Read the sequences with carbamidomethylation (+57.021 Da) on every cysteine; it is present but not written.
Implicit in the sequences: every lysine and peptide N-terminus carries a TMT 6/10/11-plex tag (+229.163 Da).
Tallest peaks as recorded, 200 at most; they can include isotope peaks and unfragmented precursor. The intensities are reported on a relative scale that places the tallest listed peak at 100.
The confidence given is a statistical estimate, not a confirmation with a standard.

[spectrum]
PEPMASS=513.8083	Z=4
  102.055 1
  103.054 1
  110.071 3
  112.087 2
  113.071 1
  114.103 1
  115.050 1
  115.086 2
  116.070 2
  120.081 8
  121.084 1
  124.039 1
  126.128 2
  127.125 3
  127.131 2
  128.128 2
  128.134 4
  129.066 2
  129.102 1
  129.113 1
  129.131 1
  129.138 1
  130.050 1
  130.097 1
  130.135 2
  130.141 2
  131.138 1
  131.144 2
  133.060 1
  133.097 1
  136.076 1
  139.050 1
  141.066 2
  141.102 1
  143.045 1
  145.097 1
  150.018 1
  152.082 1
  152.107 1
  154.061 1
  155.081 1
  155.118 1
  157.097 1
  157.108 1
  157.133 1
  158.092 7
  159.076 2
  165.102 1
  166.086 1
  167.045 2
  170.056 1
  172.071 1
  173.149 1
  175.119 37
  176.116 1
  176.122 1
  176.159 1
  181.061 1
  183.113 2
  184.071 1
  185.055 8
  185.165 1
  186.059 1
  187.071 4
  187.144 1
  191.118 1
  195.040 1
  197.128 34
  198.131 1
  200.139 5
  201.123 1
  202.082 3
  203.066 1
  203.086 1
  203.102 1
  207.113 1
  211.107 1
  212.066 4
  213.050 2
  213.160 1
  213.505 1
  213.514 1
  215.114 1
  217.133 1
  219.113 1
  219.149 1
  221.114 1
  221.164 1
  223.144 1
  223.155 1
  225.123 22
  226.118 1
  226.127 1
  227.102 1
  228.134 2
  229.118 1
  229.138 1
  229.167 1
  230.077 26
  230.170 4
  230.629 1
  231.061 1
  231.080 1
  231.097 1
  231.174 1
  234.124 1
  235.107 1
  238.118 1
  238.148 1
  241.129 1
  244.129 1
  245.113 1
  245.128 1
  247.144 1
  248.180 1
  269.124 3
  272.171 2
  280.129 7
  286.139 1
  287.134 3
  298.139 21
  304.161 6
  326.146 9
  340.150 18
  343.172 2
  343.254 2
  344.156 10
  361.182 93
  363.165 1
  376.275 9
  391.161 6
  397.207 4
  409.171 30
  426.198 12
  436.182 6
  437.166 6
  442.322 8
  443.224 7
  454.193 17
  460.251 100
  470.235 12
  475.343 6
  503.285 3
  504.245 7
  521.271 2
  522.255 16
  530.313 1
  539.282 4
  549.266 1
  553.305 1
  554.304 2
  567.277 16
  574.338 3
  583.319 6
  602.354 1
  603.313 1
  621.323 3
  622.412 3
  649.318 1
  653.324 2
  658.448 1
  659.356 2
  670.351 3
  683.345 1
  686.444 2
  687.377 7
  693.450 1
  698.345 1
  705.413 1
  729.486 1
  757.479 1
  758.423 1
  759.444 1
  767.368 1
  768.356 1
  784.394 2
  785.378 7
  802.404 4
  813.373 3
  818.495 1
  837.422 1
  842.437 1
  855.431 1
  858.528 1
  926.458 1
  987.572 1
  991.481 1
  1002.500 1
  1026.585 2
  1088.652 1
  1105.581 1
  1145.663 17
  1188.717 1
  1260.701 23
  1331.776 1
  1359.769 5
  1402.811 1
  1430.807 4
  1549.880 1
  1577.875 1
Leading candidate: CLVEKGDVAFVK
Est. probability: 90%
Could also be: -
Formula: C85[13C]12H161N18[15N]3O24S; Calculated mass: 2051.2058 Da; Matched intensity: 12%; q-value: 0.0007; Neutral mass: 2051.204 Da
Fragment assignments:
ion	m/z
y1	376.28
y2	475.34
y3	622.41
y4	693.45
b2	503.29
b3	602.35
b5	1088.65
b7	1260.70
b8	1359.77
b9	1430.81
b10	1577.88
a8	1331.78
a9	1402.81
a10	1549.88
imm(E)	102.06
imm(F)	120.08
cleaved tag	230.17
reporter	126.13
reporter	127.13
reporter	127.13
reporter	128.13
reporter	128.13
reporter	129.13
reporter	129.14
reporter	130.14
reporter	130.14
reporter	131.14
reporter	131.14
imm(F) isotope	121.08

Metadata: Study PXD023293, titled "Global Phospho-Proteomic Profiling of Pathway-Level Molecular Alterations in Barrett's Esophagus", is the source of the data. Taxon: Homo sapiens. Sample conditions: material: esophageal biopsy; multiplexed: Barrett's esophagus, paired adjacent normal and non-Barrett's control biopsies. Proteolysis: trypsin. The peptides were measured on Q Exactive HF-X. Where isotope peaks gave a fragment's charge, it was converted to its singly charged m/z.